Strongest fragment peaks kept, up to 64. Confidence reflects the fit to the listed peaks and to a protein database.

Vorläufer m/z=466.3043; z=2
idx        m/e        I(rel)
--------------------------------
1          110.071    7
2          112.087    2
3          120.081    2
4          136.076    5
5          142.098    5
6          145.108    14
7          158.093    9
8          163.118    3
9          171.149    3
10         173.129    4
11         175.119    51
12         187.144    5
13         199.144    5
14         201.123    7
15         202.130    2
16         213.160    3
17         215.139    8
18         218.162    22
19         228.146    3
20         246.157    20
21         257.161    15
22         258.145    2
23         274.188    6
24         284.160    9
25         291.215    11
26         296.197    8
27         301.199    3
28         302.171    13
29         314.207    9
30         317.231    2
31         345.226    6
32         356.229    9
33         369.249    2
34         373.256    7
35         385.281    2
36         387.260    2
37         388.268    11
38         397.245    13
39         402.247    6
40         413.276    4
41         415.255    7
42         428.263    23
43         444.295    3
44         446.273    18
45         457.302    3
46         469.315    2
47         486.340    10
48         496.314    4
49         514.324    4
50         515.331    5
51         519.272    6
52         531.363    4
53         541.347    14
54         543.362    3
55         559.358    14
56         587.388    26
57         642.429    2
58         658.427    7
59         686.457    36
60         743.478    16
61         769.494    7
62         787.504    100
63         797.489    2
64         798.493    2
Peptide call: (itraq4)-TVTIVVR
Assignment confidence: almost certain, 99%
Also possible: none
Calculated monoisotopic mass: 930.5984 Da
Explained intensity: 59%
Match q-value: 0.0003
Source protein: T-complex protein 1 subunit delta (Cct4, P80315)
Protein's organism: Mus musculus
Neutral mass: 930.594 Da
Residues the ladder does not order: none
Labelled peaks: immonium R-NH3 = 112.087; cleaved tag = 145.108; y1-NH3 = 158.093; internal VV-CO = 171.149; internal VT-CO = 173.129; y1 = 175.119; internal TI-CO = 187.144; internal VV = 199.144; internal VT = 201.123; internal IV = 213.160; internal TI = 215.139; a1 = 218.162; b1 = 246.157; y2-NH3 = 257.161; y2 = 274.188; internal VTI-H2O = 296.197; internal VTI = 314.207; a2 = 317.231; b2 = 345.226; y3-NH3 = 356.229; y3 = 373.256; internal VTIV = 413.276; b3-H2O = 428.263; b3 = 446.273; parent-H2O++ = 457.302; y4-NH3 = 469.315; y4 = 486.340; a4 = 531.363; b4-H2O = 541.347; b4 = 559.358; y5 = 587.388; b5 = 658.427; y6 = 686.457

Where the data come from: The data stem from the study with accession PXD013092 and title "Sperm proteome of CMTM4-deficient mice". The sample derives from Mus musculus. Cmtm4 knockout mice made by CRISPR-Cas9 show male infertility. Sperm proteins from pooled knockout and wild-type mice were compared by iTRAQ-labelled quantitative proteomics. Recorded for this sample: material: sperm; itraq mix: Cmtm4 knockout and wild type. The protease here was trypsin. Data were collected on Q Exactive.